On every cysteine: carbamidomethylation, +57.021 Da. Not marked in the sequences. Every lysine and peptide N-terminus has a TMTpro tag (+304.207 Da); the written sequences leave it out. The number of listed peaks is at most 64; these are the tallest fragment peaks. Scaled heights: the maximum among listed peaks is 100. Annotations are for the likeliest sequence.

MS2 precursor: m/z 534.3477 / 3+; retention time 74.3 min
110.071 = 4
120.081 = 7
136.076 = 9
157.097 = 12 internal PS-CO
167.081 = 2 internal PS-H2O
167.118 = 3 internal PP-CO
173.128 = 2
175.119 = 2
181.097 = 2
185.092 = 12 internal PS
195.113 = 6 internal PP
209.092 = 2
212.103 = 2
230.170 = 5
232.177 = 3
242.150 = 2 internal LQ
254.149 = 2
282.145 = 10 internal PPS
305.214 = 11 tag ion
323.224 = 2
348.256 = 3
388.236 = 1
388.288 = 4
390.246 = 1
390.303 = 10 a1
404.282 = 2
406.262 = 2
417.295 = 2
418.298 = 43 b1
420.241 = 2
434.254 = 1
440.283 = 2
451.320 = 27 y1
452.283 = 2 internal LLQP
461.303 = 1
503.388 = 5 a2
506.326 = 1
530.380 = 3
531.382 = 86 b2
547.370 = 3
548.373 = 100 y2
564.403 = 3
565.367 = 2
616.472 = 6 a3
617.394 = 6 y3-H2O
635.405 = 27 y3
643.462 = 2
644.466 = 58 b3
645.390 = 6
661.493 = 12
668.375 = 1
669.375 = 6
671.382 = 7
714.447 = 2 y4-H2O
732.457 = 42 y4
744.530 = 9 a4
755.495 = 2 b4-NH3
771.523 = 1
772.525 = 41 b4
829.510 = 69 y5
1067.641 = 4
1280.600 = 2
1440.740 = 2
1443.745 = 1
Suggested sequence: LLLQPPSPK (prob. 0.99)
Calculated mass: 1600.0209 Da
Bonds covered: 8 of 8
From protein: WD repeat-containing protein 7 (Wdr7, Q9ERH3)
Protein positions: 1180-1188
Observed mass: 1600.021 Da
Specificity: one end was not made by the enzyme
Stretches of unproven order: none

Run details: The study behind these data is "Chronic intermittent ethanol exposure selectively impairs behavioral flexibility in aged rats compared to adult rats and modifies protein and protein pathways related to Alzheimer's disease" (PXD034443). Sample from Rattus norvegicus. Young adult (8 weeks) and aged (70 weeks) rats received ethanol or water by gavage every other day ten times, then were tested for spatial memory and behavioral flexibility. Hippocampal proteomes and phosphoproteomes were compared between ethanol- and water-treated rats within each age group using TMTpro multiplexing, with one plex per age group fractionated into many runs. Sample details: material: hippocampus; time: aged (70 weeks old at start); tmt mix: ethanol gavage and water gavage rats; fraction: 24. Peptides were generated by digestion with trypsin. Data were collected on Q Exactive HF.